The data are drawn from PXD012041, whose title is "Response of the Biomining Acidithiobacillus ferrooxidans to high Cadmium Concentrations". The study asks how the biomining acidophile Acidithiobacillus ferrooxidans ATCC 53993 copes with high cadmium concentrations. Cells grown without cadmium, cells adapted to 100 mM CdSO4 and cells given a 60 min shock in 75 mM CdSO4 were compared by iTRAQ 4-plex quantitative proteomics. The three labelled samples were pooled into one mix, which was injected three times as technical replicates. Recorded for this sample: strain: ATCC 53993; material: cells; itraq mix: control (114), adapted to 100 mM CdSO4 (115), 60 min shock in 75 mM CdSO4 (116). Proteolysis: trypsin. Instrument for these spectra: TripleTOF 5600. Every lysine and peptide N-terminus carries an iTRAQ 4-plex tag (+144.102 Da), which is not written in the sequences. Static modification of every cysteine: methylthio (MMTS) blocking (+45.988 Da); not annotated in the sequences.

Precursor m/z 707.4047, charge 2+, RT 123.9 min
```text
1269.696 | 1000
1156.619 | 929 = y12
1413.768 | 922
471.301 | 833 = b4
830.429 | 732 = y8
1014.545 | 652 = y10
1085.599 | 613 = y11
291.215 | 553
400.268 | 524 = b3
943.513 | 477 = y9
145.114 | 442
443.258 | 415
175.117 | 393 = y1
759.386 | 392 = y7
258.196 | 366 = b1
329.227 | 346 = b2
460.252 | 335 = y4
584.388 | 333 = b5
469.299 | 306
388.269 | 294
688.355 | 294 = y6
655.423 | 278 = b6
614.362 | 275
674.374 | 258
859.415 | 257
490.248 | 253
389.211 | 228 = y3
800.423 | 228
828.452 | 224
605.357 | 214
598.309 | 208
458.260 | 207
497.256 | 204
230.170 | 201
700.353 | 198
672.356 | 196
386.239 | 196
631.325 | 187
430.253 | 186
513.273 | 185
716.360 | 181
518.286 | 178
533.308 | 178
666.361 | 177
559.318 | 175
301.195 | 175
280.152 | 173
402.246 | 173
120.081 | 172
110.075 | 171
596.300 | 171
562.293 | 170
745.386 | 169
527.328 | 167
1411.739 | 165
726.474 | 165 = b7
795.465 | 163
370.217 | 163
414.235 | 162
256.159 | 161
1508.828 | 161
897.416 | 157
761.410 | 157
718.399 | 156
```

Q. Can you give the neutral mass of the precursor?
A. A neutral mass of 1412.795 Da follows from (m/z − 1.00728) × 2.

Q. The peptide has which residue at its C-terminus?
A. Arginine (R)

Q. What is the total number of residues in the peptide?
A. The peptide has 13 residues.

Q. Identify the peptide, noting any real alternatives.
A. LAAAIAAVEAVDR (confident)

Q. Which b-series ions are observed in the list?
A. b1, b2, b3, b4, b5, b6 and b7.

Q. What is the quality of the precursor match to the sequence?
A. Expected m/z 707.4127; deviation -11.4 ppm.